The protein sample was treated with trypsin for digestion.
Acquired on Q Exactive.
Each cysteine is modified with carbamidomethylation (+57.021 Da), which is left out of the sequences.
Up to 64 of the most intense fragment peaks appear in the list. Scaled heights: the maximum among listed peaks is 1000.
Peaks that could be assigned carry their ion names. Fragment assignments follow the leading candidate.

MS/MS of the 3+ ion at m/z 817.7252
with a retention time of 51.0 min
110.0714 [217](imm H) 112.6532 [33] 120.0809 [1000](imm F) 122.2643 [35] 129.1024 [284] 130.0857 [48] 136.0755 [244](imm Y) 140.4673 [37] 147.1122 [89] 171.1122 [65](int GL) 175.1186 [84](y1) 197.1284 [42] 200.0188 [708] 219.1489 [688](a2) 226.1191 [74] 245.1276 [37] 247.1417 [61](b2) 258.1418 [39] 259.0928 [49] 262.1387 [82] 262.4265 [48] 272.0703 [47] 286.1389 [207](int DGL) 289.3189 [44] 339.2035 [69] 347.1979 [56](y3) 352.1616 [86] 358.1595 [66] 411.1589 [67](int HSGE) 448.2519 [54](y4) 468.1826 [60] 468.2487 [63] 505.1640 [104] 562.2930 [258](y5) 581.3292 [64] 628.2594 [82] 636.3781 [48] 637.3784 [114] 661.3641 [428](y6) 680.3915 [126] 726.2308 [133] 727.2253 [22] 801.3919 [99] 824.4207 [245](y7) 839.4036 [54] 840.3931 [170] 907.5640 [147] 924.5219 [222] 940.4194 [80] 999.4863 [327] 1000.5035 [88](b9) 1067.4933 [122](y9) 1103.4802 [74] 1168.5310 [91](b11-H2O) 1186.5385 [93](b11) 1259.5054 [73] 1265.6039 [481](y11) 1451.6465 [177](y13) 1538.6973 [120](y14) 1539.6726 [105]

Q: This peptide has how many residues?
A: It has 22 residues.

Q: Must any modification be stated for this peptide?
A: No modification to report.

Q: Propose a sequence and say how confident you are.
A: FVDGLMIHSGEPTNEYVNTATR (0.99)

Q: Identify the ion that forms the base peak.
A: You are looking at imm F at m/z 120.0809, which corresponds to the immonium ion of phenylalanine.